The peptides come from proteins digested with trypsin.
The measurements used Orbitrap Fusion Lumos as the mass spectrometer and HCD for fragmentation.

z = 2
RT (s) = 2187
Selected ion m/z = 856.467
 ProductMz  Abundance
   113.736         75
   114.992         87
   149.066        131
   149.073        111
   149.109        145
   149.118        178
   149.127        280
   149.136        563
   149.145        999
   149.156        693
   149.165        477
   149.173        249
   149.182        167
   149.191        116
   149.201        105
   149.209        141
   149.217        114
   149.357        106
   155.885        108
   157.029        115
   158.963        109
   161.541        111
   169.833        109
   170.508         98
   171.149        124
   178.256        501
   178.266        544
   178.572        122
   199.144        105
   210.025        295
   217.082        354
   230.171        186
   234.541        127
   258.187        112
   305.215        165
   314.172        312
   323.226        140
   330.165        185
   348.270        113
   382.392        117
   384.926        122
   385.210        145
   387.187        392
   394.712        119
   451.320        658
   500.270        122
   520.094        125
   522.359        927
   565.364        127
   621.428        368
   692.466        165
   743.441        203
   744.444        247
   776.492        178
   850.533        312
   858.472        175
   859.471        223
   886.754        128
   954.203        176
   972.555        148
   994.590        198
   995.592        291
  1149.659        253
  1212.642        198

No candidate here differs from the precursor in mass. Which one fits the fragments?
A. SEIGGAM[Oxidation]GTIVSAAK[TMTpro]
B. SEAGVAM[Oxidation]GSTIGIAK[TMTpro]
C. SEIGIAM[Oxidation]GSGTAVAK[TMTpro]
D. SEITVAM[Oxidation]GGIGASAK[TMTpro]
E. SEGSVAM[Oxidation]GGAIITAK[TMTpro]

C, namely SEIGIAM[Oxidation]GSGTAVAK[TMTpro].

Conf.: 99%
Matched peaks:
- 451.320: y1
- 522.359: y2
- 621.428: y3
- 692.466: y4
- 850.533: y6
- 994.590: y8
- 1212.642: y10
- 217.082: b2
- 330.165: b3
- 387.187: b4
- 500.270: b5
- 776.492: y5-NH3
- 305.215: intact tag